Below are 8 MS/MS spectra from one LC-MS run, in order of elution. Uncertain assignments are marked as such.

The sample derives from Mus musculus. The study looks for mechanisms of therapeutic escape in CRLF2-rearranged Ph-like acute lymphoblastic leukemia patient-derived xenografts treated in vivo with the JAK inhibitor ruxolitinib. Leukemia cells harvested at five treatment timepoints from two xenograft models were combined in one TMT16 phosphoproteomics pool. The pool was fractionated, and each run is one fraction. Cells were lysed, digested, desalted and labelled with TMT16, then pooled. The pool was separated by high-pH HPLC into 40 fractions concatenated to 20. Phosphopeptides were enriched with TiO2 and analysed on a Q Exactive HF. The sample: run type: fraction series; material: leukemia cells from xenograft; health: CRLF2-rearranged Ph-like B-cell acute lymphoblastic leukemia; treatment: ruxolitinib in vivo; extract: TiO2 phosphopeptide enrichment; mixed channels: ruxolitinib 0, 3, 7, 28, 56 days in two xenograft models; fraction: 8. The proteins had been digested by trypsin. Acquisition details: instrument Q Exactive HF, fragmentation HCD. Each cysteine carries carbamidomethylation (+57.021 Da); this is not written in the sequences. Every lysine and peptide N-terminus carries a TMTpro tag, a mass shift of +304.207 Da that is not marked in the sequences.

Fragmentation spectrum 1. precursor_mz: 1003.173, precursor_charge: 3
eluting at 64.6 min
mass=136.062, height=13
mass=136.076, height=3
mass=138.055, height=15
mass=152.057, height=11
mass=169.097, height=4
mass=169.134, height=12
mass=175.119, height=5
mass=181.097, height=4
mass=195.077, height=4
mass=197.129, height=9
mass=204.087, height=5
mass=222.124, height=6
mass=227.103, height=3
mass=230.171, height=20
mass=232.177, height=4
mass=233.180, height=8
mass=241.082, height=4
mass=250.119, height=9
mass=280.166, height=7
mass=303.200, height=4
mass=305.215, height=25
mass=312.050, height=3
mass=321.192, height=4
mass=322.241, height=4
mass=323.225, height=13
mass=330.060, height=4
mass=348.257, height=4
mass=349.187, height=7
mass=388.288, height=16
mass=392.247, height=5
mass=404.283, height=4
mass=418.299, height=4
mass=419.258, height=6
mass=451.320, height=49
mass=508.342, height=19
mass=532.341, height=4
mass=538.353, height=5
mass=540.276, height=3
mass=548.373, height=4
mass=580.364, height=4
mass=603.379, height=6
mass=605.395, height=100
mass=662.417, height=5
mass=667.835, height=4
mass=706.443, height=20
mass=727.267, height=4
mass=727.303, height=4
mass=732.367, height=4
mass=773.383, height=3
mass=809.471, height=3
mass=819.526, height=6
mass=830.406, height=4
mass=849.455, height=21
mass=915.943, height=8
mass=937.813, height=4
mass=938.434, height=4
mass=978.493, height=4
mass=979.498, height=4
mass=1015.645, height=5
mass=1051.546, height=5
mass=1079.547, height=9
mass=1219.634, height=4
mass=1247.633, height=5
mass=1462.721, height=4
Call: SRWDETPASQM(ox)GGST(ph)PVLTPGK picked at isotope +1 (prob. 75%); else SRWDETPASQM(ox)GGS(ph)TPVLTPGK picked at isotope +1 (prob. 25%)
These differ only in where the modification sits.
From protein: Splicing factor 3B subunit 1 (Sf3b1, Q99NB9)
Annotated peaks for the first candidate:
y3	605.395
y1	451.320
tag ion	305.215
b4	849.455
y4	706.443
y2	508.342
int. PV-CO	169.134
int. PV	197.129
b6	1079.547
y5	819.526
y7	1015.645
b8	1247.633
b1	392.247
a6	1051.546
b5 iso1	979.498
b10	1462.721
y3^2	303.200
a8	1219.634
b5	978.493
int. PA	169.097
b9^2	667.835
b6^2	540.276

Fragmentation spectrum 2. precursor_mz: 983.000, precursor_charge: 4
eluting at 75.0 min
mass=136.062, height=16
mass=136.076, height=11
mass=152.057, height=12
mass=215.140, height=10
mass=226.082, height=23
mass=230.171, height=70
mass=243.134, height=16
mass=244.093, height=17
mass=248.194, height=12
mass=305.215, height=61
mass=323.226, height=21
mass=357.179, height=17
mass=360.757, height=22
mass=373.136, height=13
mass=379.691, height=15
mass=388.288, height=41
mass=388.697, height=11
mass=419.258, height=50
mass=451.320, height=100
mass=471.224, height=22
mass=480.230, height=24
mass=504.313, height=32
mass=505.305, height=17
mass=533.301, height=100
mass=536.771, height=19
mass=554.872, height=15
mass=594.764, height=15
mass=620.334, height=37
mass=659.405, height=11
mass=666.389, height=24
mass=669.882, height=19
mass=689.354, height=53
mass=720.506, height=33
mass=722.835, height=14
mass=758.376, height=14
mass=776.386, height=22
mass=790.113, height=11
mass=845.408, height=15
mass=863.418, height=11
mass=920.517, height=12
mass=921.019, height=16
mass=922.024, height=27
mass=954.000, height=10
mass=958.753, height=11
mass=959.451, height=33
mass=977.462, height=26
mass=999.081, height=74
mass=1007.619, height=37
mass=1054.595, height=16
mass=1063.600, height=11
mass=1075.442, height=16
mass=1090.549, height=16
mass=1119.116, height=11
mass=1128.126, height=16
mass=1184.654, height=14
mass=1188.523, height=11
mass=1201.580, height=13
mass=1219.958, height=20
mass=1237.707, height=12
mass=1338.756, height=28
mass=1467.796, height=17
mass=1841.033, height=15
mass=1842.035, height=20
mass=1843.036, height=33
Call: NNSS(ph)SSNIENELEEPKETTEGTELRK picked at isotope +1 (prob. 75%); else NNSSS(ph)SNIENELEEPKETTEGTELRK picked at isotope +1 (prob. 20%)
These differ only in where the modification sits.
From protein: ATPase family AAA domain-containing protein 2 (Atad2, Q8CDM1)
Annotated peaks for the first candidate:
b2	533.301
y1	451.320
y12^2	999.081
tag ion	305.215
b4-H3PO4	689.354
b1	419.258
b3	620.334
y6	1007.619
y3	720.506
y6^2	504.313
y9	1338.756
b7-H3PO4	977.462
y12^3	666.389
int. EN-H2O	226.082
y3^2	360.757
b5-H3PO4	776.386
int. NIEN	471.224
y9^2	669.882
y10	1467.796
int. NIE	357.179
int. EN	244.093
a2	505.305
y14^2	1128.126
int. IE	243.134
b8-H3PO4	1090.549
b7	1075.442
y13-H2O^2	1054.595
int. ENE	373.136
y8	1237.707
int. EPK	659.405
y14-H2O^2	1119.116
b8	1188.523
b6-H3PO4	863.418
y15^3	790.113
y13^2	1063.600
int. IE-CO	215.140

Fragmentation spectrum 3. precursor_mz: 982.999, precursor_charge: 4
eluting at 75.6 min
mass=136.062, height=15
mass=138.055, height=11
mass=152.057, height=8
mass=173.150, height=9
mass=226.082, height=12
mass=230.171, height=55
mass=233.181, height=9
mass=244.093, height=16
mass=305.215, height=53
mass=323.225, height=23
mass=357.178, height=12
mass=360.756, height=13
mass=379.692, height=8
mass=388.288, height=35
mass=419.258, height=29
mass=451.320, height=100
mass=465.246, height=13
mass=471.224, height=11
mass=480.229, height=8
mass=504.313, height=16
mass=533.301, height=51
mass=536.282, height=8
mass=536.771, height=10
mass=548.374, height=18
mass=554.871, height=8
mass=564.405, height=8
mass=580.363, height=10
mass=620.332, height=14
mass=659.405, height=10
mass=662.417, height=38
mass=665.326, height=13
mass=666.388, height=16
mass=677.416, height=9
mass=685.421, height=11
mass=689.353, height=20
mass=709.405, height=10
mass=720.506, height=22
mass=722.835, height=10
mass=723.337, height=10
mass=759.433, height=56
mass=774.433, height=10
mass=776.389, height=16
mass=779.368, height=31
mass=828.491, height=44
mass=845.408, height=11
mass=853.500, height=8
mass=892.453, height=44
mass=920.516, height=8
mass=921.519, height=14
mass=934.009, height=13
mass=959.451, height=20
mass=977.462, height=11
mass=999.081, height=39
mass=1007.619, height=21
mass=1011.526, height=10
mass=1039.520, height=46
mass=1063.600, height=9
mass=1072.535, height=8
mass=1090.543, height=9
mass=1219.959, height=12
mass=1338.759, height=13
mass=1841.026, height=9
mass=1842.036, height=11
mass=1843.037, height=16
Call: NNSS(ph)SSNIENELEEPKETTEGTELRK picked at isotope +1 (prob. 60%); else NNSSS(ph)SNIENELEEPKETTEGTELRK picked at isotope +1 (prob. 20%); else NNSSSS(ph)NIENELEEPKETTEGTELRK picked at isotope +1 (prob. 15%)
These differ only in where the modification sits.
From protein: ATPase family AAA domain-containing protein 2 (Atad2, Q8CDM1)
Annotated peaks for the first candidate:
y1	451.320
tag ion	305.215
b2	533.301
y12^2	999.081
b1	419.258
y3	720.506
y6	1007.619
b4-H3PO4	689.353
y6^2	504.313
y12^3	666.388
b5-H3PO4	776.389
b3	620.332
y9	1338.759
y3^2	360.756
int. NIE	357.178
b7-H3PO4	977.462
int. EPK	659.405
y13^3	709.405
b8-H3PO4	1090.543
y13^2	1063.600

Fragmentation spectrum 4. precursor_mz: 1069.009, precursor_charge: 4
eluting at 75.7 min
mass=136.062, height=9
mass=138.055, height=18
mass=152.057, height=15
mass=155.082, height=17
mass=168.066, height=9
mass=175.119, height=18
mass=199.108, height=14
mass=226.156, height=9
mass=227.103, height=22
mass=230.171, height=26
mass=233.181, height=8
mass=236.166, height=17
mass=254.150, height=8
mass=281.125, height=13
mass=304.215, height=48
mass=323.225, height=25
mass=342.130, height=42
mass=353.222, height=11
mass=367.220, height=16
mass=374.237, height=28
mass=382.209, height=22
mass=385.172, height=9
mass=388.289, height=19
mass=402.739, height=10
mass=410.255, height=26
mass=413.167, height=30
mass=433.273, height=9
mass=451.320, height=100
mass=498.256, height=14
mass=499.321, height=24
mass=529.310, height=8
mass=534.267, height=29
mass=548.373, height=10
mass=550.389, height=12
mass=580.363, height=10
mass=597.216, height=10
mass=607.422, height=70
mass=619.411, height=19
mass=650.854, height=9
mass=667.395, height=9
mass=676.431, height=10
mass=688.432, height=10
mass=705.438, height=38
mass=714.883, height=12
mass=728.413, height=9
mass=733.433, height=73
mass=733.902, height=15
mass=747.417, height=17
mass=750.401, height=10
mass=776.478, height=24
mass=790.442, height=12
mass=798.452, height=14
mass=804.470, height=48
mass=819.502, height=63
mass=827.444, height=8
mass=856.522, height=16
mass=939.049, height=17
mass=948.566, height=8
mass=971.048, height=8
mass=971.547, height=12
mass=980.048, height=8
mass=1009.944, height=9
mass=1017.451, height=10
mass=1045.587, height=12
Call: M(ox)LPHAPGVQMQAIPEDAIPEESGDEDEEDPDKR picked at isotope +3 (prob. 10%); else M(ox)LPHAPGVQMQ(deam)AIPEDAIPEESGDEDEEDPDKR picked at isotope +2 (prob. 10%); else M(ox)LPHAPGVQ(deam)MQAIPEDAIPEESGDEDEEDPDKR picked at isotope +2 (prob. 5%)
Deamidation and a 13C precursor both add about 1 Da.
Annotated peaks for the first candidate:
y2	607.422
y4	819.502
y2^2	304.215
y4^2	410.255
y1	175.119
y15-NH3^2	1017.451

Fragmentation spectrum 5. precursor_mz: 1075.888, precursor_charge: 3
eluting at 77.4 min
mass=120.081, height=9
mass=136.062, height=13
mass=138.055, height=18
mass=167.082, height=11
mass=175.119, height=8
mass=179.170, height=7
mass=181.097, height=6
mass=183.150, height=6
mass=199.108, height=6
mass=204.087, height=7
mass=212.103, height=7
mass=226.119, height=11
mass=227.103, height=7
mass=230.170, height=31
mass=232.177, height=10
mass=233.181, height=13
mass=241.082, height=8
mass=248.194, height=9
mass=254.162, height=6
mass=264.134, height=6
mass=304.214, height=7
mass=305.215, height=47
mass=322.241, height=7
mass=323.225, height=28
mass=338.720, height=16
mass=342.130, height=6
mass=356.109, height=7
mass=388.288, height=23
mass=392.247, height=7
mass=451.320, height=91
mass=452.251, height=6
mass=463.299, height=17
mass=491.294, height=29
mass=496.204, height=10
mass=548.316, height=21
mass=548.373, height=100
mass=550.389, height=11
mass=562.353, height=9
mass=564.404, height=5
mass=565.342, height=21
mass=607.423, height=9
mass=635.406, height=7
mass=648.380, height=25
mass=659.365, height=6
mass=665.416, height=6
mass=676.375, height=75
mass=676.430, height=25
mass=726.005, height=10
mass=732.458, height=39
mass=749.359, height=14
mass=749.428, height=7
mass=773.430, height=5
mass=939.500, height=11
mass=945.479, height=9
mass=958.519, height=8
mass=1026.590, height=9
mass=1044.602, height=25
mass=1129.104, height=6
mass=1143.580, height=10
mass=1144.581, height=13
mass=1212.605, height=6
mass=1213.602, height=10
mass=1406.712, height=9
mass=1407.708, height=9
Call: WGQPPS(ph)PTPVPRPPDADPNTPSPK picked at isotope +2 (prob. 90%)
Elemental formula: C130[13C]14H222N33[15N]4O44P
Calculated mass: 3222.6360 Da
Order not fixed by the main ion series: P5-D17, P18-T20
Annotated peaks:
y2	548.373
y1	451.320
b3	676.375
tag ion	305.215
y4	732.458
b1	491.294
y7	1044.602
a3	648.380
b2	548.316
a1	463.299
b6-H3PO4	939.500
int. QP	226.119
int. PPDAD	496.204
y7-H2O	1026.590
int. PN	212.103
y3	635.406
int. PT	199.108
int. PR	254.162
int. PT-H2O	181.097
b4	773.430

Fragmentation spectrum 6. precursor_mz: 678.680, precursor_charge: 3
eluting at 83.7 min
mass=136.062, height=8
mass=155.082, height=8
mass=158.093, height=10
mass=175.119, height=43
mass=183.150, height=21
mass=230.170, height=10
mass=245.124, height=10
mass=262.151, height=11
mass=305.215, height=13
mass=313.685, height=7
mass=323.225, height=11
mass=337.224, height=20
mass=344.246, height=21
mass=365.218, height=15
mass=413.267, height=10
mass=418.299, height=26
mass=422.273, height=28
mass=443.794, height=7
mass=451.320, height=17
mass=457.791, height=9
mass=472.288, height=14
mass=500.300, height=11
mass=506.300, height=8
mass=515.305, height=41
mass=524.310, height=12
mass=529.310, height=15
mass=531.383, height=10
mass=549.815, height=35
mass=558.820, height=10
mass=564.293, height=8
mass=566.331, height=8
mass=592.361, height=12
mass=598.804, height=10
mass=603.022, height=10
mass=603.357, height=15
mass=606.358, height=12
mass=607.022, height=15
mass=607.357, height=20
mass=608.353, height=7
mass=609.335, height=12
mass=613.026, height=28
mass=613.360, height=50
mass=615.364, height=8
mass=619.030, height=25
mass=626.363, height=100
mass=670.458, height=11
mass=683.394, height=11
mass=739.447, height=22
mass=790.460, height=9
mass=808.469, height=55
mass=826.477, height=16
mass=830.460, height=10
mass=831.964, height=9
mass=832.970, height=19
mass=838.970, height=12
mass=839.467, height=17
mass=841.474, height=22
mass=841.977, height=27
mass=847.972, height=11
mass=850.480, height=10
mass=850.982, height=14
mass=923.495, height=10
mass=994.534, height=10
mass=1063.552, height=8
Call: LLRSS(ph)ADS(ph)LPGPISR picked at isotope +1 (prob. 65%); else LLRS(ph)SADS(ph)LPGPISR picked at isotope +1 (prob. 30%)
These differ only in where the modification sits.
From protein: Nuclear receptor coactivator 5 (Ncoa5, Q91W39)
Annotated peaks for the first candidate:
y6	626.363
y8-H3PO4	808.469
y1	175.119
b7-H3PO4^2	515.305
b5-H3PO4^2	422.273
b1	418.299
y7	739.447
b3^2	344.246
int. LPGP	365.218
y5	529.310
y4	472.288
tag ion	305.215
y6-NH3	609.335
y2	262.151
b3-NH3	670.458
b2	531.383
b6-H2O	994.534
b8-H3PO4^2	598.804
y1-NH3	158.093
y2-NH3	245.124
b6-H3PO4^2	457.791
int. PG	155.082
b7^2	564.293
y6^2	313.685
y6-H2O	608.353

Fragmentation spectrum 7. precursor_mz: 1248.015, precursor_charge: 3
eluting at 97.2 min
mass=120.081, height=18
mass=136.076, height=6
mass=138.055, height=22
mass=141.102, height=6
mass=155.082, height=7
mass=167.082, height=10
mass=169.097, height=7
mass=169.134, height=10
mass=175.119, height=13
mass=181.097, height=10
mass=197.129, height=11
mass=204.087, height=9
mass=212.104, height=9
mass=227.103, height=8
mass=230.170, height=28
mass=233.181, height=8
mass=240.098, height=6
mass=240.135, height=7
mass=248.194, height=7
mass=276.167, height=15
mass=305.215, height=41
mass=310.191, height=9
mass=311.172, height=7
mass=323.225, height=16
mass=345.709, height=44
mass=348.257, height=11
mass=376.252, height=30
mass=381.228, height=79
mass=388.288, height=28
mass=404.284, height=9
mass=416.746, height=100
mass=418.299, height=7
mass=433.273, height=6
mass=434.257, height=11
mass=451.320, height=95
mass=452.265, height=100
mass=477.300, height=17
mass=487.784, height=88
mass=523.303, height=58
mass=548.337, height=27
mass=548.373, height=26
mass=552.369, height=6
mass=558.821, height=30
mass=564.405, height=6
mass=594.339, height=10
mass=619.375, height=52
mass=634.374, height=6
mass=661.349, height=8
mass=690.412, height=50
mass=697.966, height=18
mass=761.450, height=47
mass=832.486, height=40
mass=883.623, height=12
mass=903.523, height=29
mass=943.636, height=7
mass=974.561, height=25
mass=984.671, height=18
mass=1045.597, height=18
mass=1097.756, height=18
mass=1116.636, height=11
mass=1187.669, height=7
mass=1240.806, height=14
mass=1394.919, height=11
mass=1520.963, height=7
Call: ATAAAAAAAAAASVASASSSSTAGS(ph)PTVLTKK picked at isotope +1 (prob. 60%); else ATAAAAAAAAAAS(ph)VASASSSSTAGSPTVLTKK picked at isotope +1 (prob. 5%); else ATAAAAAAAAAASVAS(ph)ASSSSTAGSPTVLTKK picked at isotope +1 (prob. 5%); else ATAAAAAAAAAASVASAS(ph)SSSTAGSPTVLTKK picked at isotope +1 (prob. 5%)
These differ only in where the modification sits.
Annotated peaks for the first candidate:
y1	451.320
b4	619.375
b5	690.412
b6	761.450
tag ion	305.215
b7	832.486
b1	376.252
b8	903.523
b3	548.337
b9	974.561
b10	1045.597
y3	984.671
y4	1097.756
y7^2	697.966
b2	477.300
y2	883.623
y7	1394.919
b11	1116.636
a1	348.257
y9-H3PO4	1520.963
b12	1187.669

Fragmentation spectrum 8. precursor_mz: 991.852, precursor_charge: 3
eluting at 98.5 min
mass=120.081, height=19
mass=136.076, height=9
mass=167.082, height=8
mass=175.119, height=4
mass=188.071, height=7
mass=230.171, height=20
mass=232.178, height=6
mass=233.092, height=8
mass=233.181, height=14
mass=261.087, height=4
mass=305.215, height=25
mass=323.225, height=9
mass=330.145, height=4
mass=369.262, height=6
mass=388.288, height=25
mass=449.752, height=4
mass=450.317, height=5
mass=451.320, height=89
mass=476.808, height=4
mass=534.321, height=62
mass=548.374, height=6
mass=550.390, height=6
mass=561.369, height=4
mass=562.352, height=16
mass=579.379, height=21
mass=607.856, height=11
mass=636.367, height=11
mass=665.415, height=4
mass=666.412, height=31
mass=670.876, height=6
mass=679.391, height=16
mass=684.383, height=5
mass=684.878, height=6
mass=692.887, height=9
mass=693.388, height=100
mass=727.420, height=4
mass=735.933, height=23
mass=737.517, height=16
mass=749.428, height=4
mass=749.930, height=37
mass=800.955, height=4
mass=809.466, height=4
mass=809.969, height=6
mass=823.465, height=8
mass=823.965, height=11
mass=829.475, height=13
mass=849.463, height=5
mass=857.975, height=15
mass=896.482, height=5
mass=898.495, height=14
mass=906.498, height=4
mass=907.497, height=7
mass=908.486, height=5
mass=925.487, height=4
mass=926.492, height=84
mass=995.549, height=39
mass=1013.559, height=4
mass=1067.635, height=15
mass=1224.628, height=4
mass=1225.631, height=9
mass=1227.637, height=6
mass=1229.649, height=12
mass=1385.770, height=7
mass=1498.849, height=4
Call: KSQDFGNLFSFPS(ph)YSQK picked at isotope +1 (prob. 65%); else KSQDFGNLFS(ph)FPSYSQK picked at isotope +1 (prob. 30%)
These differ only in where the modification sits.
From protein: DNA topoisomerase 2-beta (Top2b, Q64511)
Annotated peaks for the first candidate:
b7^2	693.388
y1	451.320
b4^2	534.321
y6-H3PO4	995.549
b8^2	749.930
y3	666.412
tag ion	305.215
y2	579.379
immonium F	120.081
b1	737.517
y2-NH3	562.352
b10-H2O^2	857.975
b4	1067.635
y5-H3PO4	898.495
y4	829.475
y8-H3PO4	1229.649
b6^2	636.367
b5^2	607.856
b9^2 iso1	823.965
immonium Y	136.076
b9^2	823.465
b7	1385.770
b1^2	369.262
b7-NH3^2	684.878
b7-H2O^2	684.383
y5-H3PO4^2	449.752
y2-H2O	561.369
b8	1498.849
b3^2	476.808